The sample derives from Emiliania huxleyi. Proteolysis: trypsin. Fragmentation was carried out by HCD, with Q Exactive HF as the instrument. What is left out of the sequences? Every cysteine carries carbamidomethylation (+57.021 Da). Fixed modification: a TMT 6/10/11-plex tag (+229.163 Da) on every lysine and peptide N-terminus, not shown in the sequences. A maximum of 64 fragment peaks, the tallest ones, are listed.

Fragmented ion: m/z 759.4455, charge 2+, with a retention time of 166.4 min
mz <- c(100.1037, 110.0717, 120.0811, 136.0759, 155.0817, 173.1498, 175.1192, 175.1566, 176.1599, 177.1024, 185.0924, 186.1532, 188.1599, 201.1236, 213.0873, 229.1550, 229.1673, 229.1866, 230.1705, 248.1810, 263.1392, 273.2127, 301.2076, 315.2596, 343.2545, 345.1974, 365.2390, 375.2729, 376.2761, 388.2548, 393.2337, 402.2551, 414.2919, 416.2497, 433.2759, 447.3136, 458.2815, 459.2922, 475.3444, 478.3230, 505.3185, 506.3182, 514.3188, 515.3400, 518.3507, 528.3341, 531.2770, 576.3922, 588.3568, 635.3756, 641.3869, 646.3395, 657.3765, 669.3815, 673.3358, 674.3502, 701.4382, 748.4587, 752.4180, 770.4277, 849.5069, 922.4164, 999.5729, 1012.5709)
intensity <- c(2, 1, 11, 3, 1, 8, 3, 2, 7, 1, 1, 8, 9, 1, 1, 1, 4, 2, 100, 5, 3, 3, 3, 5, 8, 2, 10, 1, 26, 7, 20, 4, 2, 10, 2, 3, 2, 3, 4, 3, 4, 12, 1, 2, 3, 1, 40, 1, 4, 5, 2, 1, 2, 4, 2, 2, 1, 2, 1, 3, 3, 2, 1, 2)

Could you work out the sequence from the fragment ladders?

The precursor at m/z 759.4455, charge 2+, has a neutral mass of 1516.876 Da.

Start at 19.018 (water plus a proton) and follow the y series from the C-terminus:
y1 376.2761: +357.2583 = K(+229.16)
y2 475.3444: +99.0683 = V
y3 635.3756: +160.0312 = C(+57.02)
y4 748.4587: +113.0831 = L/I
y5 849.5069: +101.0482 = T
y6 1012.5709: +163.0640 = Y
MH+ - last y ion: 505.31 = a gap (could be L/I + Y, after taking off the terminal +229.16, in either order)

b series, reading in from the N-terminus, initial value a proton (1.007):
b1 393.2337: +392.2264 = Y with the terminal +229.16
b2 506.3182: +113.0845 = L/I
b3 669.3815: +163.0633 = Y
b4 770.4277: +101.0462 = T

The peptide YLYTLCVK is the match, with a theoretical mass of 1516.873 Da. The mass differences alone cannot distinguish L from I.

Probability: 99%
Fragment annotation: 230.1705 = cleaved tag, 376.2761 = y1, 393.2337 = b1, 506.3182 = b2, 416.2497 = y5-H2O 2+, 365.2390 = a1, 635.3756 = y3, 669.3815 = b3, 475.3444 = y2, 478.3230 = a2, 849.5069 = y5, 136.0759 = Imm-Y, 770.4277 = b4, 748.4587 = y4, 641.3869 = a3, 1012.5709 = y6, 752.4180 = b4-H2O